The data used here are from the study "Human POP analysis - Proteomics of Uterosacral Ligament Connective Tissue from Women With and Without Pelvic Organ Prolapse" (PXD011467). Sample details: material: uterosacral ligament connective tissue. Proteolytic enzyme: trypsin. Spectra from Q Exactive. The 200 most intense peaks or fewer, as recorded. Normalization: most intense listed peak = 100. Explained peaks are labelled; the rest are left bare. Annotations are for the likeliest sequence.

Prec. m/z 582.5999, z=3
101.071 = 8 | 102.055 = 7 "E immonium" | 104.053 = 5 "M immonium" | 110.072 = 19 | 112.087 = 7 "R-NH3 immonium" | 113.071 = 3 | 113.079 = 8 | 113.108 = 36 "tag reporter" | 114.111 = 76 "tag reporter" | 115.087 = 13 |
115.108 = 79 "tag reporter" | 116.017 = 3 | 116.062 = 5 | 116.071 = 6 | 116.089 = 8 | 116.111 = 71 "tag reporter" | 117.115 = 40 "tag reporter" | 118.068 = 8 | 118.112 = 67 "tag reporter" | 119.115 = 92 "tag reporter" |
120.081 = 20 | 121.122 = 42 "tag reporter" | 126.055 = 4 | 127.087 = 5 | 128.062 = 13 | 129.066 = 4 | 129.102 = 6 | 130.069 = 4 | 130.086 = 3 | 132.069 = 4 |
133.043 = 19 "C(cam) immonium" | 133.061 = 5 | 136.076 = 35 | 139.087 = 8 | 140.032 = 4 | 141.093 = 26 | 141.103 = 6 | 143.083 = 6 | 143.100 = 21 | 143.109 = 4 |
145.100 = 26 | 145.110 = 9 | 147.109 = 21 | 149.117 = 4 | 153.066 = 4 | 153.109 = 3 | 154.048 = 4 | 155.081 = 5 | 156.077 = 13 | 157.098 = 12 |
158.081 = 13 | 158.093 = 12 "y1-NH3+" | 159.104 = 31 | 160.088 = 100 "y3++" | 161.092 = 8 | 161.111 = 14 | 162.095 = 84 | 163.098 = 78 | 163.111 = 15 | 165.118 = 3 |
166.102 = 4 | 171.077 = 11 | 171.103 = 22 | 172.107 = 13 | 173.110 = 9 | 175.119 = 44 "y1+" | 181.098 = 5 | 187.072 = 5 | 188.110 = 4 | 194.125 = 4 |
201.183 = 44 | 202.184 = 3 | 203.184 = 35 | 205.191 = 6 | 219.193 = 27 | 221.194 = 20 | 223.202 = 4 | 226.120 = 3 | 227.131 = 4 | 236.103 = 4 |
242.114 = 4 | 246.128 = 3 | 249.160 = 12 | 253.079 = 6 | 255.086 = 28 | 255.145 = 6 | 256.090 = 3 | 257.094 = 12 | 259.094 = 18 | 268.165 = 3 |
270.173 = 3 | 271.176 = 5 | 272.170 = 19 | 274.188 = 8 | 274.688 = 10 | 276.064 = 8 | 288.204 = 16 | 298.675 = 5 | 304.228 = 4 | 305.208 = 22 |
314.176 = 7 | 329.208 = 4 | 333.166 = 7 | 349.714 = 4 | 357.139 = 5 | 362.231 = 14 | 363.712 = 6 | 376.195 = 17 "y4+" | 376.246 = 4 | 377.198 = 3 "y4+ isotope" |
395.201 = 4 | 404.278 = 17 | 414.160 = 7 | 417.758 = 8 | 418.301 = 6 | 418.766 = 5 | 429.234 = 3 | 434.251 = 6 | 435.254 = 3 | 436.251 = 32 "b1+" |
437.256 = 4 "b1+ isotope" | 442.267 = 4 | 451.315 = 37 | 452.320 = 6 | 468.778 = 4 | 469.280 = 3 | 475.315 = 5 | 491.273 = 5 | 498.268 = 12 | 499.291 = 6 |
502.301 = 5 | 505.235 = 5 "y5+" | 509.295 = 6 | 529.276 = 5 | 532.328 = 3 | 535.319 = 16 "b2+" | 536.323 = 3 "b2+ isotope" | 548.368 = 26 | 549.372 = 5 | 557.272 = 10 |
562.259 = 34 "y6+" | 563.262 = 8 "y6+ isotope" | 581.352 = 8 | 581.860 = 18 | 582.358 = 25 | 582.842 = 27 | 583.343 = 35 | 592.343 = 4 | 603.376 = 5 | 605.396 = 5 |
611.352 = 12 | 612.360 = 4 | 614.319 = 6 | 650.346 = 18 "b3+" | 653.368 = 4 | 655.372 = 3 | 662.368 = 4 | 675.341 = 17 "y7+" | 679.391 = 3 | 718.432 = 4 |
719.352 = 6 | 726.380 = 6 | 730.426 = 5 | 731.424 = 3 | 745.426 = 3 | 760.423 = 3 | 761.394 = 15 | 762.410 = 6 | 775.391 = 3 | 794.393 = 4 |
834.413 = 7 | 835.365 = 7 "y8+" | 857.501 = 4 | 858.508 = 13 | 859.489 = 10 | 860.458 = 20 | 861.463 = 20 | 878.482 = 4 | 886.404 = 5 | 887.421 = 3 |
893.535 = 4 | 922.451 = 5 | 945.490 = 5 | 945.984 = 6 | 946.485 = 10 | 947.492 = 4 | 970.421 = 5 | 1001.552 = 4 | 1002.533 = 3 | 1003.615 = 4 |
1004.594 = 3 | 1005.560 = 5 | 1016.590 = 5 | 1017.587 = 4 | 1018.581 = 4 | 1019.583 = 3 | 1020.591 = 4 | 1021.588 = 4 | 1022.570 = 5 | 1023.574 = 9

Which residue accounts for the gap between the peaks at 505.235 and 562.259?
The spacing comes out at 57.024. That corresponds to glycine (G), residue mass 57.021.

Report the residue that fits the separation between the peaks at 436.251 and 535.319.
The interval measures 99.068 and matches valine (V), residue mass 99.068.

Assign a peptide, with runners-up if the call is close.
{"(+304.21)-MVDC(+57.02)TC(+57.02)LGEGSGR": "confident"}

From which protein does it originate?
Fibronectin (FN1, P02751), residues 210 to 222.